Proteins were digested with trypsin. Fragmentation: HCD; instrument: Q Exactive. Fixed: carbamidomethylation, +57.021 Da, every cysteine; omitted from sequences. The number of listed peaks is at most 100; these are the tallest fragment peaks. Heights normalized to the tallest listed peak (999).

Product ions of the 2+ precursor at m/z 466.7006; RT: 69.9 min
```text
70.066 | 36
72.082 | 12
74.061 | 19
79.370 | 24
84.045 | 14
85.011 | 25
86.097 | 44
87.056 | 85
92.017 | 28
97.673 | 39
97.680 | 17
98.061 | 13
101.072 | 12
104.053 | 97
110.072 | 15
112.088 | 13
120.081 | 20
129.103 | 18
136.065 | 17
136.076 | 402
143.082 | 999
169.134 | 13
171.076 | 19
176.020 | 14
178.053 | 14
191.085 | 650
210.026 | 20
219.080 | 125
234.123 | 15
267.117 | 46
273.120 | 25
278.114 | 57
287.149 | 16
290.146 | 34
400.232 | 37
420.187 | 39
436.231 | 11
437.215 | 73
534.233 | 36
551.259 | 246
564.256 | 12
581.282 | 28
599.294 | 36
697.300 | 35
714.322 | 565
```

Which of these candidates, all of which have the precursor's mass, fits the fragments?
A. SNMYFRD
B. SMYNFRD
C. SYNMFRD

SMYNFRD, candidate B. b and y ions with a match: 2 for A, 5 for B and 2 for C.

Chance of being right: 99%
Fragment annotation: 87.06 [imm(N)]; 104.05 [imm(M)]; 112.09 [imm(R-NH3)]; 120.08 [imm(F)]; 136.08 [imm(Y)]; 191.09 [a2]; 219.08 [b2]; 273.12 [y2-NH3]; 278.11 [YN internal]; 290.15 [y2]; 420.19 [y3-NH3]; 437.22 [y3]; 534.23 [y4-NH3]; 551.26 [y4]; 581.28 [YNFR internal]; 697.30 [y5-NH3]; 714.32 [y5]